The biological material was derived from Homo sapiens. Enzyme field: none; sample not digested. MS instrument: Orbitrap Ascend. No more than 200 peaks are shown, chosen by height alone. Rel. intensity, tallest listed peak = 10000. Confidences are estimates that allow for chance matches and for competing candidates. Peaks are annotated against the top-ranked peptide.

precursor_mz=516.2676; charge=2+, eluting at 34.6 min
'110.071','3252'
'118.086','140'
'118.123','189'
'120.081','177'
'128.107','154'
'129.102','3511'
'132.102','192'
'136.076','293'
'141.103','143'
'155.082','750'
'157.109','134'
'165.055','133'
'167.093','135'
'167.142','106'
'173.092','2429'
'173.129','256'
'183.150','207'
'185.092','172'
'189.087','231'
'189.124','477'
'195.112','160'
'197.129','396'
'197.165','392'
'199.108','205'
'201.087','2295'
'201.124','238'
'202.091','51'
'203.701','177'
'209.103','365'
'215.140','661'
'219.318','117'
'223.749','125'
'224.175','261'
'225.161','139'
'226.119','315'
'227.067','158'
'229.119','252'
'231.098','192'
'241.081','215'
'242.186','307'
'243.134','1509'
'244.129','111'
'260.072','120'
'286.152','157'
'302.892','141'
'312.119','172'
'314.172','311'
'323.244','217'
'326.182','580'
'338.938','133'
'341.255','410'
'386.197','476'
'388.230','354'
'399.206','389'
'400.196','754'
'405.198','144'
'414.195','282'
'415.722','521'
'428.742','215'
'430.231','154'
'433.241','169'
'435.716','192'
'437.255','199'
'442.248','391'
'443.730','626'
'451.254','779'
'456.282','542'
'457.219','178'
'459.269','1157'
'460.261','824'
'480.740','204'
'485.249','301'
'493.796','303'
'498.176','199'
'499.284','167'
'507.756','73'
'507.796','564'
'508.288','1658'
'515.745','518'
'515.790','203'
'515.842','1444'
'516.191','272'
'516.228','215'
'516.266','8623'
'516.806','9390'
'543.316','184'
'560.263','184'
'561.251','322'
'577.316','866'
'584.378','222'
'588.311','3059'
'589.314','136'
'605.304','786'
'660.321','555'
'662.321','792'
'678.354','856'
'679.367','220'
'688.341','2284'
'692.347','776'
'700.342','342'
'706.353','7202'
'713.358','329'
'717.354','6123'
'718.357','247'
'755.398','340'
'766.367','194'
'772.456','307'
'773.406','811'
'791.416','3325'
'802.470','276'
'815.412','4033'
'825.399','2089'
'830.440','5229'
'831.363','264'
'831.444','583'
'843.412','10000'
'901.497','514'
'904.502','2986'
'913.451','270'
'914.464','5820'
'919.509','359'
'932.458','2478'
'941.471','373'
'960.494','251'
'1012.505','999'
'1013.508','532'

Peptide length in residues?
Length: 9 residues.

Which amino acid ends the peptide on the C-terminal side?
V = valine.

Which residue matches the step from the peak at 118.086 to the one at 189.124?
The spacing comes out at 71.038. That corresponds to alanine (A), residue mass 71.037.

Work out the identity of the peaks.
118.086 = y1 | 189.124 = y2 | 326.182 = y3 | 286.152 = b2 | 605.304 = b5 | 706.353 = b6 | 843.412 = b7 | 688.341 = b6-H2O | 825.399 = b7-H2O | 678.354 = a6 | 815.412 = a7 | 507.756 = precursor-NH3++ | 516.266 = precursor++ | 457.219 = int. AFTH | 110.071 = Imm-H | 120.081 = Imm-F

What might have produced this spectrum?
1) RETAFTHAV [confident]
Probable co-eluting peptide: KLVDKSTEL [z=2] - 132.102 = y1 | 242.186 = b2 | 341.255 = b3 | 456.282 = b4 | 577.316 = y5 | 584.378 = b5 | 692.347 = y6 | 772.456 = b7 | 791.416 = y7 | 901.497 = b8 | 904.502 = y8